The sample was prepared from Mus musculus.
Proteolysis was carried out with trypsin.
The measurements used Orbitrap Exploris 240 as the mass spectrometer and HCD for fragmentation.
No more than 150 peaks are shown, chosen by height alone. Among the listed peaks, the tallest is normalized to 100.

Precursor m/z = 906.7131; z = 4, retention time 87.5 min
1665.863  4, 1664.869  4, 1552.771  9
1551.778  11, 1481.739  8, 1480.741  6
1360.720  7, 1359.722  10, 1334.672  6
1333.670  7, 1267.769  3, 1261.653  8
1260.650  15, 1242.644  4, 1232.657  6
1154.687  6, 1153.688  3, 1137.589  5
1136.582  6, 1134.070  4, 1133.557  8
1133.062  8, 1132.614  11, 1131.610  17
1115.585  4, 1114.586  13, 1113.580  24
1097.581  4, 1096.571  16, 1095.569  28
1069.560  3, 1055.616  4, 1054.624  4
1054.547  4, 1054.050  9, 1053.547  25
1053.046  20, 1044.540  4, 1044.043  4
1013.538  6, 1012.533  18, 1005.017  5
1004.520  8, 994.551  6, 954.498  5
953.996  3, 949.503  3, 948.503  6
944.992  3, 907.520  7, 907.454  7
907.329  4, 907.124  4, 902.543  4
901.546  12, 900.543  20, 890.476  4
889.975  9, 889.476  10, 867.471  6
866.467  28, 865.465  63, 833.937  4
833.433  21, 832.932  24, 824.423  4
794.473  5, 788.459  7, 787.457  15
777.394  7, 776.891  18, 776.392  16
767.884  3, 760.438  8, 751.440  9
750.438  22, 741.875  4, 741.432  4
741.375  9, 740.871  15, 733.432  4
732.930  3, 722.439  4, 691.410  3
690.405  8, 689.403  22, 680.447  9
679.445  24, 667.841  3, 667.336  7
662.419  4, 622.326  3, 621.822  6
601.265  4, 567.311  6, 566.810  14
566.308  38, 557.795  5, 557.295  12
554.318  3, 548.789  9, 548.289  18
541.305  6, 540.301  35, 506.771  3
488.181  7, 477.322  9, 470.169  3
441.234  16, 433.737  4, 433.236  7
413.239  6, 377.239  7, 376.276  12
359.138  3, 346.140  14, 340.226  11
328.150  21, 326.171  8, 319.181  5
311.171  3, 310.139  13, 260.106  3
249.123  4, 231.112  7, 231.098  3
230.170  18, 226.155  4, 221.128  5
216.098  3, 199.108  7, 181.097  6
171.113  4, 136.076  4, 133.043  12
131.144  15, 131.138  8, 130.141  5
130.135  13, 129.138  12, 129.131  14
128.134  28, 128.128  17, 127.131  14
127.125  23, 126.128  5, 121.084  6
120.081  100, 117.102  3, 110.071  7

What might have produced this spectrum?
(+229.16)-FYPLDFTFVC(+57.02)PTEIIAFSDHAEDFRK(+229.16) (almost certain, 99%)

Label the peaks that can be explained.
Imm-H at 110.071, Imm-F at 120.081, Imm-F isotope at 121.084, reporter ion at 126.128, reporter ion at 127.125, reporter ion at 127.131, reporter ion at 128.128, reporter ion at 128.134, reporter ion at 129.131, reporter ion at 129.138, reporter ion at 130.135, reporter ion at 130.141, reporter ion at 131.138, reporter ion at 131.144, Imm-C(cam) at 133.043, Imm-Y at 136.076, int PT-CO at 171.113, int PT-H2O at 181.097, int PT at 199.108, int FT-CO at 221.128, whole tag at 230.170, int TE at 231.098, int FT-H2O at 231.112, int FT at 249.123, int VC(+57.02) at 260.106, int PTE-H2O at 310.139, int PLD at 326.171, int PTE at 328.150, y_3++ at 340.226, int C(+57.02)PT at 359.138, y_1 at 376.276, b_1 at 377.239, int PTEI at 441.234, int C(+57.02)PTE at 488.181, b_2 at 540.301, b_2 isotope at 541.305, int PTEII at 554.318, y_7++ at 566.308, y_7++ isotope at 566.810, y_7++ 2nd isotope at 567.311, y_3-NH3 at 662.419, y_9++ at 667.336, y_9++ isotope at 667.841, y_3 at 679.445, y_3 isotope at 680.447, a_4 at 722.439, y_10++ at 740.871, y_10++ isotope at 741.375, y_10++ 2nd isotope at 741.875, b_4 at 750.438, b_4 isotope at 751.440, y_11-NH3++ at 767.884, y_11++ at 776.392, y_11++ isotope at 776.891, y_11++ 2nd isotope at 777.394, y_4 at 794.473, y_12-NH3++ at 824.423, y_12++ at 832.932, y_12++ isotope at 833.433, y_12++ 2nd isotope at 833.937, b_5 at 865.465, b_5 isotope at 866.467, b_5 2nd isotope at 867.471, y_13++ at 889.476, y_13++ isotope at 889.975, y_13++ 2nd isotope at 890.476, y_14-H2O++ at 944.992, y_14++ at 953.996, y_14++ isotope at 954.498, y_6 at 994.551, y_15++ at 1004.520, y_15++ isotope at 1005.017, b_6 at 1012.533, b_6 isotope at 1013.538, y_16-H2O++ at 1044.043, y_16-H2O++ isotope at 1044.540, y_16++ at 1053.046, y_16++ isotope at 1053.547, y_16++ 2nd isotope at 1054.050, y_16++ 3rd isotope at 1054.547, b_7-H2O at 1095.569, b_7-H2O isotope at 1096.571, b_7-H2O 2nd isotope at 1097.581, b_7 at 1113.580, b_7 isotope at 1114.586, b_7 2nd isotope at 1115.585, y_7 at 1131.610, y_7 isotope at 1132.614, y_17++ at 1133.062, y_17++ isotope at 1133.557, a_8 at 1232.657, b_8-H2O at 1242.644, b_8 at 1260.650, b_8 isotope at 1261.653, y_9 at 1333.670, y_9 isotope at 1334.672, b_9 at 1359.722, b_9 isotope at 1360.720, y_10 at 1480.741, y_10 isotope at 1481.739, y_11 at 1551.778, y_11 isotope at 1552.771, y_12 at 1664.869, y_12 isotope at 1665.863

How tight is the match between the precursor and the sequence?
The calculated m/z is 906.7126, so the error is +0.6 ppm.

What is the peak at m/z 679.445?
It is y_3 at m/z 679.445: the last 3 residues (FRK), charge 1+.

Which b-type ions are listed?
b1, b2, b4, b5, b6, b7, b8 and b9.